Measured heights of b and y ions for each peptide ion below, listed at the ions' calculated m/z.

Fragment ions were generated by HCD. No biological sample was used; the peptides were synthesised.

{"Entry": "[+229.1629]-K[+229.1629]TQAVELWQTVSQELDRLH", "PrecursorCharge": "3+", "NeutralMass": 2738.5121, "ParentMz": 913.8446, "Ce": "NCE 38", "mass_to_charge": [156.0768, 269.1608, 408.7708, 425.2619, 444.2894, 493.8236, 499.2567, 540.2889, 558.3448, 587.4281, 614.8869, 653.3729, 688.4758, 707.9266, 771.9559, 782.4155, 816.5344, 822.4797, 887.5715, 910.4741, 986.6399, 997.5061, 1096.5746, 1115.6825, 1197.6222, 1228.7666, 1325.6808, 1414.8458, 1511.7601], "int": [250, 40, 120, 150, 230, 300, 20, 40, 999, 70, 599, 60, 20, 110, 120, 70, 40, 40, 70, 40, 50, 220, 110, 160, 150, 130, 90, 30, 40], "ion": ["y1", "y2", "b3²⁺", "y3", "b4²⁺", "b5²⁺", "y8²⁺", "y4", "b6²⁺", "b1", "b7²⁺", "y5", "b2", "b8²⁺", "b9²⁺", "y6", "b3", "b10²⁺", "b4", "y7", "b5", "y8", "y9", "b6", "y10", "b7", "y11", "b8", "y12"]}

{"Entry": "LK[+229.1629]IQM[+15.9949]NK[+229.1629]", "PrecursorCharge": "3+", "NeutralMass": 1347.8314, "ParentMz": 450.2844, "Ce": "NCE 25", "mass_to_charge": [292.7203, 319.1807, 356.7496, 376.2757, 383.2100, 430.2673, 439.7520, 471.3492, 487.2887, 490.3187, 584.4333, 618.3809, 637.3541, 712.4919, 765.4127], "int": [30, 150, 130, 260, 290, 80, 140, 999, 20, 529, 559, 60, 519, 120, 60], "ion": ["b3²⁺", "y3²⁺", "b4²⁺", "y1", "y4²⁺", "b5²⁺", "y5²⁺", "b2", "b6²⁺", "y2", "b3", "y6²⁺", "y3", "b4", "y4"]}

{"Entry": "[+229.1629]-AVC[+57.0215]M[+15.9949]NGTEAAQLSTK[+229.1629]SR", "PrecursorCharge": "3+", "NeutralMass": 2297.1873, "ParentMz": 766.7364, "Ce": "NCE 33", "mass_to_charge": [301.2073, 400.2757, 595.8564, 739.4122, 807.4886], "int": [333, 333, 666, 999, 333], "ion": ["b1", "b2", "y9²⁺", "y12²⁺", "y5"]}

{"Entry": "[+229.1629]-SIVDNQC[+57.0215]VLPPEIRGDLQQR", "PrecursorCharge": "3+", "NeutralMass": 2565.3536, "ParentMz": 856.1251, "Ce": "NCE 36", "mass_to_charge": [175.1190, 317.2022, 430.2863, 493.2805, 529.3547, 544.3202, 644.3817, 654.8546, 711.3966, 716.3686, 758.4246, 840.9462, 886.4832, 954.5142, 961.9969, 985.5538, 1012.0276, 1019.5104, 1046.5138, 1069.0446, 1125.5865, 1145.5823, 1196.6283, 1258.6663, 1308.7019], "int": [699, 500, 500, 699, 500, 999, 999, 599, 100, 200, 300, 100, 400, 100, 799, 100, 300, 200, 500, 100, 100, 400, 300, 300, 300], "ion": ["y1", "b1", "b2", "y8²⁺", "b3", "y4", "b4", "y11²⁺", "y12²⁺", "y6", "b5", "y14²⁺", "b6", "b15²⁺", "y16²⁺", "y8", "b16²⁺", "y17²⁺", "b7", "y18²⁺", "y19²⁺", "b8", "b19²⁺", "b9", "y11"]}

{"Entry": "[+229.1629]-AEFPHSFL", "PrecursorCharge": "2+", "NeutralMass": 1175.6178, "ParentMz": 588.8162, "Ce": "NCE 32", "mass_to_charge": [132.1019, 279.1703, 301.2073, 366.2024, 406.2186, 430.2499, 449.7346, 503.2613, 523.2689, 577.3184, 600.3140, 674.3711, 747.3824, 811.4300, 898.4620], "int": [10, 50, 20, 20, 909, 180, 999, 40, 200, 899, 50, 180, 10, 150, 20], "ion": ["y1", "y2", "b1", "y3", "b5²⁺", "b2", "b6²⁺", "y4", "b7²⁺", "b3", "y5", "b4", "y6", "b5", "b6"]}

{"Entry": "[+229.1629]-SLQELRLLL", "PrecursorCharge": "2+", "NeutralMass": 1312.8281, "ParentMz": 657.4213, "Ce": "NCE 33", "mass_to_charge": [132.1019, 245.1860, 317.2022, 358.2700, 430.2863, 478.7899, 514.3712, 535.3320, 558.3448, 591.8740, 627.4552, 687.3875, 756.4978, 800.4716, 884.5564, 997.6404], "int": [30, 140, 250, 20, 170, 719, 90, 290, 220, 929, 879, 999, 70, 70, 90, 90], "ion": ["y1", "y2", "b1", "y3", "b2", "b6²⁺", "y4", "b7²⁺", "b3", "b8²⁺", "y5", "b4", "y6", "b5", "y7", "y8"]}

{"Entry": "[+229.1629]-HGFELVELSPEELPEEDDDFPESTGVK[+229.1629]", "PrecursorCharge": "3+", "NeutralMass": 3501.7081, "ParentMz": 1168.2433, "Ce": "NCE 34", "mass_to_charge": [350.6844, 367.2291, 376.2757, 407.2265, 424.2506, 425.2476, 456.7607, 473.7740, 475.3441, 521.2820, 532.3656, 547.3082, 571.3190, 577.8240, 621.3400, 633.4133, 669.8664, 700.3616, 720.4453, 734.3877, 798.9090, 813.4457, 849.4879, 897.4176, 912.5141, 946.5406, 1041.5566, 1093.6091, 1154.6407, 1208.6360, 1241.6727, 1323.6630, 1438.6899, 1467.7681, 1567.7325, 1568.7504, 1596.8107, 1709.8948, 1793.8279], "int": [70, 130, 400, 240, 40, 10, 80, 40, 70, 300, 230, 20, 70, 50, 60, 150, 20, 300, 250, 20, 20, 400, 60, 40, 390, 999, 539, 280, 360, 110, 390, 100, 80, 40, 40, 50, 130, 80, 200], "ion": ["b4²⁺", "b1", "y1", "b5²⁺", "b2", "y6²⁺", "b6²⁺", "y7²⁺", "y2", "b7²⁺", "y3", "y8²⁺", "b3", "b8²⁺", "b9²⁺", "y4", "b10²⁺", "b4", "y5", "b11²⁺", "b12²⁺", "b5", "y6", "y14²⁺", "b6", "y7", "b7", "y8", "b8", "y9", "b9", "y10", "y11", "b11", "y12", "y26²⁺", "b12", "b13", "y14"]}

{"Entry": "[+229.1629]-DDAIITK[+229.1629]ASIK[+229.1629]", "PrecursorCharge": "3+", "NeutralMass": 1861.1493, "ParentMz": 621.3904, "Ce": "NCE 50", "mass_to_charge": [345.1971, 376.2757, 460.2241, 489.3598, 531.2612, 576.3918, 608.3711, 644.3453, 647.4290, 757.4293, 858.4770], "int": [370, 350, 999, 70, 619, 100, 20, 330, 90, 110, 30], "ion": ["b1", "y1", "b2", "y2", "b3", "y3", "b7²⁺", "b4", "y4", "b5", "b6"]}